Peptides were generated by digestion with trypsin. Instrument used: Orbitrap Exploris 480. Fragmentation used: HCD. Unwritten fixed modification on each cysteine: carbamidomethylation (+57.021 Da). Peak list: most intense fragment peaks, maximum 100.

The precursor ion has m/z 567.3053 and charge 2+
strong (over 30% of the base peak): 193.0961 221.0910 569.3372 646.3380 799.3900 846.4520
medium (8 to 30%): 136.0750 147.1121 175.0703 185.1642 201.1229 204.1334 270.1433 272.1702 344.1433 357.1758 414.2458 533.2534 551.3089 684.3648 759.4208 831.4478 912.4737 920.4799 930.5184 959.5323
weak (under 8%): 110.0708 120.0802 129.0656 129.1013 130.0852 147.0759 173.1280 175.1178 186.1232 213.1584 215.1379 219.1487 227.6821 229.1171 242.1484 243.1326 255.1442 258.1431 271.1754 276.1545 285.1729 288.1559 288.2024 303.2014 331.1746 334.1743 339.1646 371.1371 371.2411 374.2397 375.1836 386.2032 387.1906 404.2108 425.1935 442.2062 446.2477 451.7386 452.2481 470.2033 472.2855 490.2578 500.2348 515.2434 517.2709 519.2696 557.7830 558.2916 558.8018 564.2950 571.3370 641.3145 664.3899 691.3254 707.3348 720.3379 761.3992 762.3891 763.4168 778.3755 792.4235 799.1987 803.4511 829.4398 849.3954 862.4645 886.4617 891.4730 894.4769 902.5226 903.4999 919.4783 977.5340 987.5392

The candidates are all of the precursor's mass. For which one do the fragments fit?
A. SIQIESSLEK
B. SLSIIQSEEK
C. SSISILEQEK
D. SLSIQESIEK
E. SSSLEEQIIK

Answer: C, SSISILEQEK. b and y ions with a match: 3 for A, 5 for B, 11 for C, 5 for D and 5 for E.

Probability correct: 99%
Interpreted peaks: y1 = 147.1121, y2 = 276.1545, y3 = 404.2108, y4 = 533.2534, y5 = 646.3380, y6 = 759.4208, y7 = 846.4520, y8 = 959.5323, b2 = 175.0703, b3 = 288.1559, b4 = 375.1836, y1-H2O = 129.1013, y1-NH3 = 130.0852, y2-H2O = 258.1431, y3-H2O = 386.2032, y4-H2O = 515.2434, b3-H2O = 270.1433, b4-H2O = 357.1758, a2 = 147.0759, p-H2O++ = 558.2916, internal LEQE = 500.2348
Probable second peptide in the scan: GYLDDPTVPR (2+), giving y1 = 175.1178, b2 = 221.0910, y2 = 272.1702, b3 = 334.1743, y3 = 371.2411, y4 = 472.2855, y5 = 569.3372, y6 = 684.3648, y7 = 799.3900, y8 = 912.4737